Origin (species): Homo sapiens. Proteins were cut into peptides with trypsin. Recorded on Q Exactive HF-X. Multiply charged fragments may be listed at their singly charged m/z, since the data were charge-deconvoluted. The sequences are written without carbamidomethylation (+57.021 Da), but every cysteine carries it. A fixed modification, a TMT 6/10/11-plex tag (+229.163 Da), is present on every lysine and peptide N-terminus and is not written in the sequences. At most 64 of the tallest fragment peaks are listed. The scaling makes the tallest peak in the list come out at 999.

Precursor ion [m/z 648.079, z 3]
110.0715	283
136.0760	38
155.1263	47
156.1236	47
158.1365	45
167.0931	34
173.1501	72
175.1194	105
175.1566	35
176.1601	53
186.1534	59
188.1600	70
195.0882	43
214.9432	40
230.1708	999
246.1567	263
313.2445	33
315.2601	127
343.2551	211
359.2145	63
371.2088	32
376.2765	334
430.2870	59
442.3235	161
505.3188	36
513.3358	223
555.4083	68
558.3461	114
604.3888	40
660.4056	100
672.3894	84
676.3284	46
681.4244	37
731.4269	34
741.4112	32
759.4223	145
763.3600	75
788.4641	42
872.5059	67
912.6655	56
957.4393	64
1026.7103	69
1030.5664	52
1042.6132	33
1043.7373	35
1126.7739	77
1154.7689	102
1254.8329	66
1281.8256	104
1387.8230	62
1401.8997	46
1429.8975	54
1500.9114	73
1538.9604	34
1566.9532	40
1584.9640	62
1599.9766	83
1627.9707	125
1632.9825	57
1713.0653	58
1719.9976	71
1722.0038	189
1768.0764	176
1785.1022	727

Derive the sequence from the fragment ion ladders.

For the precursor at m/z 648.079 in charge state 3+, the neutral mass is 1941.215 Da.

From the C-terminus, the y series, with water plus one proton (19.018) as its origin:
y1 376.2765: +357.2587 = K(+229.16)
y2 513.3358: +137.0593 = H
y3 660.4056: +147.0698 = F
y4 788.4641: +128.0585 = Q
y6 1030.5664: +242.1023 = maybe N + Q; order not shown
y7 1387.8230: +357.2566 = K(+229.16)
y8 1500.9114: +113.0884 = L/I
y9 1599.9766: +99.0652 = V
Between the last y ion and the whole peptide (MH+): 342.25 = L/I with the terminal +229.16

b series, N-terminal end first, starting from the mass of a proton (1.007):
b1 343.2551: +342.2478 = L/I with the terminal +229.16
b2 442.3235: +99.0684 = V
b3 555.4083: +113.0848 = L/I
b4 912.6655: +357.2572 = K(+229.16)
b5 1026.7103: +114.0448 = N
b6 1154.7689: +128.0586 = Q
b8 1429.8975: +275.1286 = maybe F + Q; order not shown
b9 1566.9532: +137.0557 = H
The last b ion falls 357.26 short of MH+ minus water, which corresponds to K(+229.16)

For the matched peptide, LVIKNQQFHK, the calculated mass is 1941.213 Da. The mass differences alone cannot distinguish L from I.

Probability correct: 0.99
What each peak is: whole tag at 230.1708; y1 at 376.2765; H immonium at 110.0715; y2 at 513.3358; b1 at 343.2551; b2 at 442.3235; a1 at 315.2601; b6 at 1154.7689; y3 at 660.4056; y9 at 1599.9766; a6 at 1126.7739; y8 at 1500.9114; b5 at 1026.7103; b3 at 555.4083; y7 at 1387.8230; b4 at 912.6655; b8 at 1429.8975; y6 at 1030.5664; a8 at 1401.8997; y4 at 788.4641; b9 at 1566.9532; a9 at 1538.9604